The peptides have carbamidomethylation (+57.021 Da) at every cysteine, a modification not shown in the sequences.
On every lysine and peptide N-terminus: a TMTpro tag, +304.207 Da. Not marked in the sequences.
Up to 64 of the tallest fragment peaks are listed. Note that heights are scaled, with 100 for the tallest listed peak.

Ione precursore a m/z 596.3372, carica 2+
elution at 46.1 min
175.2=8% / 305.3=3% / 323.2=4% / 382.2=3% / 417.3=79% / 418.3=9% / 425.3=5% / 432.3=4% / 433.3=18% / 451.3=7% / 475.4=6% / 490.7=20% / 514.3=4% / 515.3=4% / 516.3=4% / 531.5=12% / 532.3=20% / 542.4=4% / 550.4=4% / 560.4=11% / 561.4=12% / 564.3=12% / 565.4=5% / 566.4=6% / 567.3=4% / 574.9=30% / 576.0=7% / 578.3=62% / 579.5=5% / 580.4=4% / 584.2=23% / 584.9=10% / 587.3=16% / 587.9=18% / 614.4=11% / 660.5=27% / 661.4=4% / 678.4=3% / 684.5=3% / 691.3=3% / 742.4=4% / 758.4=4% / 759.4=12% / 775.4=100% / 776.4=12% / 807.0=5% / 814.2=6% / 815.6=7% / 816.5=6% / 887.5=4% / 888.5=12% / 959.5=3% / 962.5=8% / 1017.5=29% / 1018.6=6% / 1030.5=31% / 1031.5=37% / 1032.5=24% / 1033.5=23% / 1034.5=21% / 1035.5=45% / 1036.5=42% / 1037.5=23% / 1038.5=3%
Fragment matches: [(175.2, "y1 +R"), (417.3, "y3 +LE"), (759.4, "y6 +VQD"), (433.3, "b1 +Q"), (775.4, "b4 +VQD"), (888.5, "b5 +L"), (1017.5, "b6 +E"), (742.4, "y6-NH3"), (758.4, "b4-NH3"), (532.3, "y4 or b2"), (660.5, "b3 or y5"), (587.3, "parent-H2O^2"), (418.3, "y3+i"), (776.4, "b4+i"), (1018.6, "b6+i")]
Suggested sequence: QVQDLER, probability 0.98
Modifications: only the fixed ones | Elemental formula: C44[13C]7H87N13[15N]2O17 | Theoretical neutral mass: 1190.6580 Da | Explained intensity: 37% | Cleavages seen: 4 of 6 | Protein: UPF2, regulator of nonsense mediated mRNA decay (Upf2, A0ABK0L3P4) | Location: 1005-1011 | Organism: Rattus norvegicus

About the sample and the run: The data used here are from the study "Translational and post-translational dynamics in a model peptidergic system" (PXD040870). The biological material was derived from Rattus norvegicus. Recorded for this sample: strain: Sprague Dawley; material: supraoptic nucleus (neuronal cell bodies); group: treatments mixed within TMT plex: control and 48 h water deprivation; fraction: 13. The protease used was trypsin. Mass spectrometer: Orbitrap Fusion Lumos. Fragmentation method: CID. MS2 resolution: low (0.5 m/z tolerance).